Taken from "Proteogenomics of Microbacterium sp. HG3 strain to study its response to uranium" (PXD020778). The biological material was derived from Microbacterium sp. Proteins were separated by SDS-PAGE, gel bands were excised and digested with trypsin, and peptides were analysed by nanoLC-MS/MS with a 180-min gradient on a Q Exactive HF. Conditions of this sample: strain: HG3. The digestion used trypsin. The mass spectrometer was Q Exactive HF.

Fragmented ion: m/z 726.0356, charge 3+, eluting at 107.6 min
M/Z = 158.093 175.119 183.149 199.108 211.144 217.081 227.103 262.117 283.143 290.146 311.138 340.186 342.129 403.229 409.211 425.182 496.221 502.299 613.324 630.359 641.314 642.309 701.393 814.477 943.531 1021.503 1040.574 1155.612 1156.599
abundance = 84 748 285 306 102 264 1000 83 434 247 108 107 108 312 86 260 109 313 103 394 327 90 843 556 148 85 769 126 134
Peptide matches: {"YFNAPLSEVDPEIAQVLDR": "99%"}
Elemental formula: C98H150N24O32
Calculated mass: 2175.0848 Da
Mass error: +0.1 ppm
Share of listed intensity explained: 96%
Residues the ladder does not order: Y1-F2, P5-V9
Assigned peaks: int PE 227.103, y6 701.393, y9 1040.574, y1 175.119, y7 814.477, a2 283.143, y5 630.359, int PLSEVD 641.314, y4 502.299, y3 403.229, int PE-CO 199.108, int PL-CO 183.149, int SE 217.081, b3 425.182, y2 290.146, y8 943.531, y10 1155.612, b4 496.221, b2 311.138, int DPE 342.129, int PEI 340.186, y5-NH3 613.324, int PL 211.144, b9 1021.503, y1-NH3 158.093, int FN 262.117